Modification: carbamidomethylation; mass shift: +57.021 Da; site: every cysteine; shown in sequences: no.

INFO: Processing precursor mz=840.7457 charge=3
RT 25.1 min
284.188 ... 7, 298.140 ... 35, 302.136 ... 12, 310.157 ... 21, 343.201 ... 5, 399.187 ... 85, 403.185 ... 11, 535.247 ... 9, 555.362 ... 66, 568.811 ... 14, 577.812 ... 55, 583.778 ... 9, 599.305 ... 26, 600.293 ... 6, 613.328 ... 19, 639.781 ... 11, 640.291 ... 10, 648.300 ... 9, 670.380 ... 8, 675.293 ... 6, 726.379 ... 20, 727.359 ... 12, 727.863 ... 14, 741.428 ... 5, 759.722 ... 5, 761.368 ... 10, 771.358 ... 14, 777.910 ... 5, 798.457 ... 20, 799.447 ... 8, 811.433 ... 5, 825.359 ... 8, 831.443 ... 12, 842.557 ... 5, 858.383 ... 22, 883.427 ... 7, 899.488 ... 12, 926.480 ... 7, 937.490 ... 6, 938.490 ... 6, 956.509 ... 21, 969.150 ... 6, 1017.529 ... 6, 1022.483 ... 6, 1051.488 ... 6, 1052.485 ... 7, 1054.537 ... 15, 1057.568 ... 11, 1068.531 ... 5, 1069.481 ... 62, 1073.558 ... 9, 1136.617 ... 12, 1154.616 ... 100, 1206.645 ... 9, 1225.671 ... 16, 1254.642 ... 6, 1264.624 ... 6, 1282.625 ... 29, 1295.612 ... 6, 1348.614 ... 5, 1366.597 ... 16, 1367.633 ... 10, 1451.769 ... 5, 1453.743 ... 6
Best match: MIK[+226.0776]GDSPNPEAPTGTGADPLIGR
Confidence: medium, 65%
Other possibilities: something unlisted [very low, 35%]
Observed mass: 2519.215 Da
Fragment matches:
  555.362 y5
  670.380 y6
  741.428 y7
  798.457 y8
  899.488 y9
  956.509 y10
  1057.568 y11
  1154.616 y12
  577.812 y12^2
  1225.671 y13
  613.328 y13^2
  1451.769 y15
  726.379 y15^2
  599.305 b3
  771.358 b5
  858.383 b6
  1069.481 b8
  535.247 b8^2
  583.778 b9^2
  648.300 b10^2
  1366.597 b11
  938.490 y10-H2O
  1136.617 y12-H2O
  568.811 y12-H2O^2
  1051.488 b8-H2O
  639.781 b10-NH3^2
  1348.614 b11-H2O
  675.293 b11-NH3^2
  298.140 internal PEA
  399.187 internal EAPT
  1052.485 b8-H2O+i

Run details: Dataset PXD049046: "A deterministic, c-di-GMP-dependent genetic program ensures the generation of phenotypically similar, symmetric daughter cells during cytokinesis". Sample from Myxococcus xanthus. Sample conditions: material: cells; treatment: biotin 100 µM and cephalexin 35 µg/ml; time: 4 h; medium: 1% CTT liquid medium; extract: streptavidin enrichment of biotinylated proteins, on-bead tryptic digest. The enzyme used for digestion was trypsin. Mass spectrometer: Orbitrap Exploris 480. Fragmentation method: HCD.